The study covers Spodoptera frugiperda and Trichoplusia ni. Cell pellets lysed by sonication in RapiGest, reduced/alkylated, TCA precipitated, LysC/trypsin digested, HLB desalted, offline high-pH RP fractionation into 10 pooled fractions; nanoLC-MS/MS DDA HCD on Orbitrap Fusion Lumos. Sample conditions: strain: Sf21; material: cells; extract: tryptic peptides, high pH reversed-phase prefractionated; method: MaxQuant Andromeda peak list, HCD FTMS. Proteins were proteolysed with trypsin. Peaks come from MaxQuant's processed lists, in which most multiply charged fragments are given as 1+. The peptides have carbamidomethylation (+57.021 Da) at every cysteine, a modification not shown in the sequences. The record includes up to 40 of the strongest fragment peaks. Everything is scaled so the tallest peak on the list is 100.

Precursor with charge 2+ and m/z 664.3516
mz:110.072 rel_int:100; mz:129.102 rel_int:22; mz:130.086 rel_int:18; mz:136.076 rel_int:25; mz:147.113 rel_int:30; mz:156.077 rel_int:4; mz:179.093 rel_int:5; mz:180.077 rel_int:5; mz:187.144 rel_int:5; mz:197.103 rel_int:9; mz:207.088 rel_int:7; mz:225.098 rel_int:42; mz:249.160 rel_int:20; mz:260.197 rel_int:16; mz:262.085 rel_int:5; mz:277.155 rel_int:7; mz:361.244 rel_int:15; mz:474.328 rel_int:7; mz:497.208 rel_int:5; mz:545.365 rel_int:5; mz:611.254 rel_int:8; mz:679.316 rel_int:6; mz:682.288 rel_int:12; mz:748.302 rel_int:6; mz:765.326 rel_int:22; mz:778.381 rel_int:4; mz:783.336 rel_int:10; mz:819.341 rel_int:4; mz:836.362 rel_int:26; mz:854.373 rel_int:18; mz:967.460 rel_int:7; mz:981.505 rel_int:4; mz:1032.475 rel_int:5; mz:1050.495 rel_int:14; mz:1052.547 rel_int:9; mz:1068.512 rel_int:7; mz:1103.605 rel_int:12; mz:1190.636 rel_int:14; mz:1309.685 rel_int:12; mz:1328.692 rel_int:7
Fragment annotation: 147.113 is y1 +K | 260.197 is y2 +L | 361.244 is y3 +T | 474.328 is y4 +L | 545.365 is y5 +A | 1103.605 is y11 | 1190.636 is y12 +S | 225.098 is b2 +HS | 497.208 is b5 +SNA | 611.254 is b6 +N | 682.288 is b7 +A | 783.336 is b8 +T | 854.373 is b9 +A | 967.460 is b10 +L | 1068.512 is b11 +T | 129.102 is y1-H2O | 130.086 is y1-NH3 | 207.088 is b2-H2O | 765.326 is b8-H2O | 836.362 is b9-H2O | 1050.495 is b11-H2O | 197.103 is a2 | 110.072 is H immonium
Proposed peptides:
1) HSSNANATALTLK | 0.99
Formula: C55H94N18O20
Error: -0.4 ppm
Matched intensity: 76%
Cleavages seen: 10 of 12
Observed mass: 1326.689 Da
Order not fixed by the main ion series: S3-A5